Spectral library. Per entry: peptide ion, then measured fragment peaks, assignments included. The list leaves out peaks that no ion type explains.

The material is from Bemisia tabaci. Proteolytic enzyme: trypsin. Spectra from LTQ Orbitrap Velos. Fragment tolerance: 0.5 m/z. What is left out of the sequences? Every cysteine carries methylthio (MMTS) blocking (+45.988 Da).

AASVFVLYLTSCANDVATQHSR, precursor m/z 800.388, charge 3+
557.3 [58] b6-H2O
575.3 [42] b6
624.5 [171] y11²⁺
668.0 [389] y12²⁺
670.3 [117] b7-H2O
671.5 [47] b7-H2O iso1
688.5 [82] b7
718.5 [702] y13²⁺
724.0 [100] y19³⁺
775.1 [393] y14²⁺
851.5 [42] b8
856.5 [884] y15²⁺
913.0 [712] y16²⁺
962.6 [652] y17²⁺
1036.1 [999] y18²⁺
1065.5 [86] b10
1085.6 [292] y19²⁺
1129.1 [317] y20²⁺
Assignment confidence: 99%

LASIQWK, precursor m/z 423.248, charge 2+
157.1 [68] a2
185.1 [140] b2
322.4 [38] y5-H2O²⁺
414.5 [999] parent-H2O²⁺
461.3 [46] y3
462.4 [10] y3 iso1
513.3 [18] b5
574.3 [42] y4
643.3 [22] y5-H2O
661.3 [681] y5
662.3 [124] y5 iso1
732.3 [73] y6
733.4 [12] y6 iso1
Assignment confidence: 99%

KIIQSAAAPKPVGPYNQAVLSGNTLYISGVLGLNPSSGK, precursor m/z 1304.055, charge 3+
475.3 [306] y5
589.3 [222] y6
712.5 [188] b7
759.4 [273] y8
783.4 [481] b8
784.5 [210] b8 iso1
872.4 [274] y9
967.7 [440] b19²⁺
1024.2 [533] b20²⁺
1028.5 [322] y11
1067.9 [368] b21²⁺
1115.4 [658] y12
1116.5 [520] y12 iso1
1153.6 [504] b23²⁺
1203.6 [239] b24²⁺
1204.6 [439] b12
1205.6 [283] b12 iso1
1228.7 [564] y13
1229.6 [533] y13 iso1
1251.3 [239] b25-H2O²⁺
1260.3 [596] b25²⁺
1341.8 [382] b26²⁺
1391.5 [938] y14
1398.1 [254] b27²⁺
1442.3 [254] b28²⁺
1451.7 [249] y29²⁺
1504.8 [265] y15
1505.8 [228] y15 iso1
1520.0 [470] b30²⁺
1564.4 [723] y31²⁺
1576.6 [650] b31²⁺
1600.2 [366] y32²⁺
1605.6 [384] y16
1635.8 [394] b16
1661.5 [560] b33²⁺
1718.7 [999] b34²⁺
1776.7 [348] y18
1863.8 [294] y19
1864.7 [378] y19 iso1
1976.9 [405] y20
1977.8 [167] y20 iso1
Assignment confidence: 99%

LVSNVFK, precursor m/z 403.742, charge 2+
185.2 [237] a2
213.2 [191] b2
347.1 [42] y6²⁺
594.3 [999] y5
595.3 [171] y5 iso1
693.3 [44] y6
Assignment confidence: 98%